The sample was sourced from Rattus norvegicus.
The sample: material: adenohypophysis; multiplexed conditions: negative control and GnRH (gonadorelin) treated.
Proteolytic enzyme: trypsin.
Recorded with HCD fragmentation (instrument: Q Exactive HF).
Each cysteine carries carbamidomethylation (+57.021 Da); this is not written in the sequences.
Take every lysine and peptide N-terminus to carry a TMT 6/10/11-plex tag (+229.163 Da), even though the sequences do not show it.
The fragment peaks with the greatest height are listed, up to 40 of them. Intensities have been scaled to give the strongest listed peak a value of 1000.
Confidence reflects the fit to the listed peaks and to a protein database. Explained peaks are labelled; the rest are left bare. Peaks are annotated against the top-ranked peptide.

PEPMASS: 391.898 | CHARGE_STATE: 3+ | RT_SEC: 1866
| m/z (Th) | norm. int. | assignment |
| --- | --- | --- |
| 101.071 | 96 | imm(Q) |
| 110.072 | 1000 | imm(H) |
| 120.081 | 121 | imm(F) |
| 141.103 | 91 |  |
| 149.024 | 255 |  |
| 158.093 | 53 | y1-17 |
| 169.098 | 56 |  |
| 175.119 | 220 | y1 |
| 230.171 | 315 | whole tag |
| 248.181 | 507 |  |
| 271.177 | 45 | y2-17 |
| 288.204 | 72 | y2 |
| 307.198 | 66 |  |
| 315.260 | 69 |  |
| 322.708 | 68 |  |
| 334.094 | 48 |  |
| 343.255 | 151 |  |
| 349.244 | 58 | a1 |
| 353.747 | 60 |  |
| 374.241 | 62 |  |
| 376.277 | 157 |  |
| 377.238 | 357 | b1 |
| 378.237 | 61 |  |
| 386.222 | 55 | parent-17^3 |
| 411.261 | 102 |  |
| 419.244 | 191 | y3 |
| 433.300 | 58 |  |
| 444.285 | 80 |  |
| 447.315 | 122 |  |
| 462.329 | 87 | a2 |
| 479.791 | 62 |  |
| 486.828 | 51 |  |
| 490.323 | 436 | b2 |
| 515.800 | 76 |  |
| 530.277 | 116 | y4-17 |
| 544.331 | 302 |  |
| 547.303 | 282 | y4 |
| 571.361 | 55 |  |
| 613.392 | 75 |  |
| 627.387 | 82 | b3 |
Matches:
#1 FLHQMIR (prob. 99%)
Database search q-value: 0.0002; Observed mass: 1172.672 Da; Residues whose order the peaks leave open: none